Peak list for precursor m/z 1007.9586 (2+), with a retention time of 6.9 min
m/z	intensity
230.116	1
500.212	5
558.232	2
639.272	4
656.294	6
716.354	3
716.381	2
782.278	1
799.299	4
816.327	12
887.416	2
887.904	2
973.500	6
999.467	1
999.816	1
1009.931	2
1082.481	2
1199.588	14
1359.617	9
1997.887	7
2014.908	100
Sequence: NQQEGVC[Carbamidomethyl]PEGSID[Carbamidomethyl]NSPVK
Reliability: 0.35
Peak annotations:
230.116	1	?
500.212	5	b4
558.232	2	?
639.272	4	b6-NH3
656.294	6	b6
716.354	3	y6
716.381	2	?
782.278	1	?
799.299	4	b7-NH3
816.327	12	b7
887.416	2	?
887.904	2	?
973.500	6	y9
999.467	1	?
999.816	1	?
1009.931	2	?
1082.481	2	?
1199.588	14	y11
1359.617	9	y12
1997.887	7	?
2014.908	100	parent

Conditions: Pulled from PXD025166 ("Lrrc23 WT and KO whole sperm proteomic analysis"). Sample organism: Mus musculus. Experimental condition: material: sperm; genotype: wild type; extract: urea lysate, trypsin digest. Proteins were digested with trypsin. Recorded on timsTOF Pro.